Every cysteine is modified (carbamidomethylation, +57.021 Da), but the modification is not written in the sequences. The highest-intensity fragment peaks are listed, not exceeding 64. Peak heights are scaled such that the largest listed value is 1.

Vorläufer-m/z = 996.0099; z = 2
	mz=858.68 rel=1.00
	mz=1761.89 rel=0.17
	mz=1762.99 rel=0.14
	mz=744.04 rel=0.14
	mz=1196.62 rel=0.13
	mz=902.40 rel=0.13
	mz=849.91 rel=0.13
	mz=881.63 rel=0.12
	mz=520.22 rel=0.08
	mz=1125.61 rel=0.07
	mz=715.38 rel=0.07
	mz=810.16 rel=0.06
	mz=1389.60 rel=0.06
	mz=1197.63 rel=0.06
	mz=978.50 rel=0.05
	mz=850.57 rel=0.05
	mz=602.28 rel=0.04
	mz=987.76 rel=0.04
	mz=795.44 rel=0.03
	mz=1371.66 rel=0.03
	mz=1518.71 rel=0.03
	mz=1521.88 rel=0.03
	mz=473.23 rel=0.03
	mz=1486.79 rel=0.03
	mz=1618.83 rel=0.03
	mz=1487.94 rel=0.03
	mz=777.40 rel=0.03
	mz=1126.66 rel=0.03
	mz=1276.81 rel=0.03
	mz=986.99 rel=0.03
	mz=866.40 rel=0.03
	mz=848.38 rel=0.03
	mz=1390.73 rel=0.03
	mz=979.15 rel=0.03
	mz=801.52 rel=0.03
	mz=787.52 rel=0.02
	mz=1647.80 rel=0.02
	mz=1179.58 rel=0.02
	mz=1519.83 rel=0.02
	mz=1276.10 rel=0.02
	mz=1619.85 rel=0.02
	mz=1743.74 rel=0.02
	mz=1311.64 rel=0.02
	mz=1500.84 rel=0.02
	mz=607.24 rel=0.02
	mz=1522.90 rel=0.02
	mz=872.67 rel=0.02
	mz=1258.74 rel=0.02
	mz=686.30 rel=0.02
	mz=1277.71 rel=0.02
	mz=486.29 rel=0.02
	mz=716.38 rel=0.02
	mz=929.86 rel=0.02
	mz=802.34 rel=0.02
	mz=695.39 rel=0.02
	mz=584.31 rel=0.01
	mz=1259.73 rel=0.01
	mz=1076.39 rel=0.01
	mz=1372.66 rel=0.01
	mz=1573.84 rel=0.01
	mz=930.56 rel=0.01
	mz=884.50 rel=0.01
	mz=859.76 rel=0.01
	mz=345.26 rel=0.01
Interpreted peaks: y4 = 473.23, y5 = 602.28, y6 = 715.38, y10 = 1125.61, y11 = 1196.62, y14 = 1521.88, y15++ = 810.16, y16++ = 858.68, y17++ = 902.40, b8 = 795.44, b9 = 866.40, b13 = 1276.81, b14 = 1389.60, b15 = 1518.71, b17 = 1761.89, b17++ = 881.63, y11-NH3 = 1179.58, b8-H2O = 777.40, b9-H2O = 848.38, b14-H2O = 1371.66, y16-H2O++ or y16-NH3++ = 849.91, prec-H2O++ = 986.99, y6 isotope = 716.38, y10 isotope = 1126.66, y11 isotope = 1197.63, b13 isotope = 1277.71, b14-H2O isotope = 1372.66, b14 isotope = 1390.73, b15 isotope = 1519.83, y14 isotope = 1522.90, b17 isotope = 1762.99
Call: GMSPPPLDAPLSIIEKDPN
Conf.: secure
Other candidates: nothing close
Calculated mass: 1990.0081 Da | Cleavages seen: 10 of 18 | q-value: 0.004 | Neutral mass: 1990.005 Da | Termini: one end was not made by the enzyme

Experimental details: Organism of origin: Arabidopsis thaliana. Conditions of this sample: material: recombinant phototropin2 protein. The peptides come from proteins digested with trypsin. Mass spectrometer LTQ Orbitrap, fragmentation CID. Expect fragment mass errors of up to 0.5 m/z.